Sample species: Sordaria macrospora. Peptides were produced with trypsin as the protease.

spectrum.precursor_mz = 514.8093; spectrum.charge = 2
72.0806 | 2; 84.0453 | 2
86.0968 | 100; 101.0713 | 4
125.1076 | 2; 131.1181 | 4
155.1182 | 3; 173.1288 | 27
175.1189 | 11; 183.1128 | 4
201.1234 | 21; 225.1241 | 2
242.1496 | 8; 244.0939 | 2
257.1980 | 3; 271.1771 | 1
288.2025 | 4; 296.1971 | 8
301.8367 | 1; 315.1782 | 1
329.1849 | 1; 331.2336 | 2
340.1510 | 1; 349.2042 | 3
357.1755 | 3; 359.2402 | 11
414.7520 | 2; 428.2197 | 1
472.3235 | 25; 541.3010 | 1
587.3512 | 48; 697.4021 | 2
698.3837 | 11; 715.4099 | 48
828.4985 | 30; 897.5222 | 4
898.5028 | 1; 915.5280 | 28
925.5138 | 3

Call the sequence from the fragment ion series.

The precursor at m/z 514.8093, charge 2+, has a neutral mass of 1027.604 Da.

Starting from water plus a proton (19.018), the y series reads from the C-terminus:
y1 175.1189: +156.1011 = R
y2 288.2025: +113.0836 = L/I
y3 359.2402: +71.0377 = A
y4 472.3235: +113.0833 = L/I
y5 587.3512: +115.0277 = D
y6 715.4099: +128.0587 = Q
y7 828.4985: +113.0886 = L/I
y8 915.5280: +87.0295 = S
Delta mass, final y ion to intact peptide (MH+): 113.08 = L/I

The peptide matched here is LSLQDLAIR; its mass is calculated as 1027.603 Da. The mass differences alone cannot distinguish L from I.

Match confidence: 99%
What each peak is:
  86.0968 imm. L/I
  715.4099 y(6)
  587.3512 y(5)
  828.4985 y(7)
  915.5280 y(8)
  173.1288 a(2)
  472.3235 y(4)
  201.1234 b(2)
  698.3837 y(6)-NH3
  175.1189 y(1)
  359.2402 y(3)
  242.1496 int. LQ
  296.1971 b(3)-H2O
  288.2025 y(2)
  897.5222 y(8)-H2O
  183.1128 b(2)-H2O
  101.0713 imm. Q
  357.1755 int. LQD
  349.2042 y(6)-H2O^2+
  244.0939 int. QD
  697.4021 y(6)-H2O
  414.7520 y(7)^2+
  84.0453 imm. Q-NH3
  271.1771 y(2)-NH3
  329.1849 int. SLQ
  898.5028 y(8)-NH3